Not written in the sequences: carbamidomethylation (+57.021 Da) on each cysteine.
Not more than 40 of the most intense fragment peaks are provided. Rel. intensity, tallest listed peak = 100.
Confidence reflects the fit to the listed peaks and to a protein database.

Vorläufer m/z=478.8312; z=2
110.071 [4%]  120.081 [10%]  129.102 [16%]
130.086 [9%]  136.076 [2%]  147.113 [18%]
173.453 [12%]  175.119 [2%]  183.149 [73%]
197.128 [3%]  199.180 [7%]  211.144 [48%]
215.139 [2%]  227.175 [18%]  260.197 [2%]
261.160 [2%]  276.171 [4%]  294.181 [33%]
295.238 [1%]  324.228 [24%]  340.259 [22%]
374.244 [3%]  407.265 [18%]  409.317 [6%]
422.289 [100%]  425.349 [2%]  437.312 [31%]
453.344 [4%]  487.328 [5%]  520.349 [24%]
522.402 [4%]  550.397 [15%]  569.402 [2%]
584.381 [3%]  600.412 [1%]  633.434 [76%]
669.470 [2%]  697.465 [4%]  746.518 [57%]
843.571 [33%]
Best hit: LPIILIFK (uncertain, 50%); alternatively LPILLIFK (uncertain, 50%)
Observed mass: 955.648 Da
Interpreted peaks, assuming the first: F immonium (120.081), y1-H2O+ (129.102), y1-NH3+ (130.086), y1+ (147.113), a2+ (183.149), internal II-CO (199.180), b2+ (211.144), internal II (227.175), internal IF (261.160), y2-H2O+ (276.171), y2+ (294.181), b3+ (324.228), internal IIL (340.259), internal LIF (374.244), y3+ (407.265), a4+ (409.317), y7++ (422.289), b4+ (437.312), internal IILI (453.344), internal ILIF (487.328), y4+ (520.349), a5+ (522.402), b5+ (550.397), y5+ (633.434), internal PIILIF (697.465), y6+ (746.518), y7+ (843.571)

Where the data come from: Organisms in this study: Sulfurospirillum multivorans and Sulfurospirillum cavolei NBRC 109482. Sample conditions: material: cells; extract: crude extract, short SDS gel cleanup. Digestion was done with trypsin. Recorded with HCD fragmentation (instrument: Orbitrap Fusion).